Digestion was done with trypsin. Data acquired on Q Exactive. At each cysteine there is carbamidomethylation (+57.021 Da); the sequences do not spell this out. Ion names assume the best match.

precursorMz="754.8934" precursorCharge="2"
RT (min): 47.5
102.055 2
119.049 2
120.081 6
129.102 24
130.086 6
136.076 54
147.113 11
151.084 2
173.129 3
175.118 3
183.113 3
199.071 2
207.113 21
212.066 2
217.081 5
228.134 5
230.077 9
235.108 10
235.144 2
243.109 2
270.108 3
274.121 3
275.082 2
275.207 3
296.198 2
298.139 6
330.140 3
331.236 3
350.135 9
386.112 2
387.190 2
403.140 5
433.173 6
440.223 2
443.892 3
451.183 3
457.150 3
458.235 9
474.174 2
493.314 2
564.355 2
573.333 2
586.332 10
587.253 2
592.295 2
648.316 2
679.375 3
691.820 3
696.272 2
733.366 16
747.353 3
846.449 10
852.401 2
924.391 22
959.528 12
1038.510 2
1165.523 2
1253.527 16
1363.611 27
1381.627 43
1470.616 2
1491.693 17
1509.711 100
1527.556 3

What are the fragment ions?
y1 +K = 147.113, y3 +AL = 331.236, y5 +NQ = 573.333, y6 +C = 733.366, y7 +I = 846.449, y8 +I = 959.528, b2 +YA = 235.108, b3 +D = 350.135, b4 +T = 451.183, y1-H2O = 129.102, y1-NH3 = 130.086, b4-H2O = 433.173, a2 = 207.113, int ADTV = 387.190, int CNQ = 403.140, int CNQA = 474.174, Y immonium = 136.076

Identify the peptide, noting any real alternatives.
YADTVIICNQALK
Reliability: 99%

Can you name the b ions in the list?
b2, b3 and b4.